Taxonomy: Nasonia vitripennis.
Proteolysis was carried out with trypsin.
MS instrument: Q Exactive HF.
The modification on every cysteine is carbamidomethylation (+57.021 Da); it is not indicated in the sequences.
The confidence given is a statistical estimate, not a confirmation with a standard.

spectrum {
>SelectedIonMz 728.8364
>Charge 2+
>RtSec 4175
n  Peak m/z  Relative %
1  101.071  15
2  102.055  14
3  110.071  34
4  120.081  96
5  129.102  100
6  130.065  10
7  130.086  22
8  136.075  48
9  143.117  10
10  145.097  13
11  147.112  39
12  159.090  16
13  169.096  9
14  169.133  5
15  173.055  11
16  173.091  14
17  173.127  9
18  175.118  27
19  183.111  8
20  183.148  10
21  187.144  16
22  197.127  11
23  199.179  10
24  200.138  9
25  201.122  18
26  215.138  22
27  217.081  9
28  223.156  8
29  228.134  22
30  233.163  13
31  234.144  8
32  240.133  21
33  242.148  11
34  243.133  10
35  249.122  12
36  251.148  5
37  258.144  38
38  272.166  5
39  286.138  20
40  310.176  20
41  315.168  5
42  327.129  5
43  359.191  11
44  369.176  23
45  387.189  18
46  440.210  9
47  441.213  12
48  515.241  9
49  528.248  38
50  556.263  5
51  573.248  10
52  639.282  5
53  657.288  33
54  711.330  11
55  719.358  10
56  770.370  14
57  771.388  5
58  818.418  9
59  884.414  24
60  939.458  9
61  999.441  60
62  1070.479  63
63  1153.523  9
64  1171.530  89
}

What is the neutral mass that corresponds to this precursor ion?
Neutral mass: 1455.658 Da; formula: (m/z − 1.00728) × 2.

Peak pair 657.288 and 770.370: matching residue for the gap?
The two peaks differ by 113.082; this matches leucine or isoleucine (L/I), residue mass 113.084.

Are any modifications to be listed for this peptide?
Yes, it has deamidation on N1.

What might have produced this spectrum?
  N[Deamidated]GITADNIESMYK (prob. 0.98)

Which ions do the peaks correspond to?
* 147.112 = y1
* 310.176 = y2
* 441.213 = y3
* 528.248 = y4
* 657.288 = y5
* 770.370 = y6
* 884.414 = y7
* 999.441 = y8
* 1070.479 = y9
* 1171.530 = y10
* 173.055 = b2
* 286.138 = b3
* 387.189 = b4
* 573.248 = b6
* 129.102 = y1-H2O
* 130.086 = y1-NH3
* 639.282 = y5-H2O
* 1153.523 = y10-H2O
* 369.176 = b4-H2O
* 440.210 = b5-H2O
* 258.144 = a3
* 359.191 = a4
* 145.097 = int TA-CO
* 173.091 = int TA
* 187.144 = int IT-CO
* 197.127 = int IT-H2O
* 200.138 = int NI-CO
* 215.138 = int IT
* 217.081 = int ES
* 228.134 = int NI
* 243.133 = int IE
* 102.055 = imm(E)
* 136.075 = imm(Y)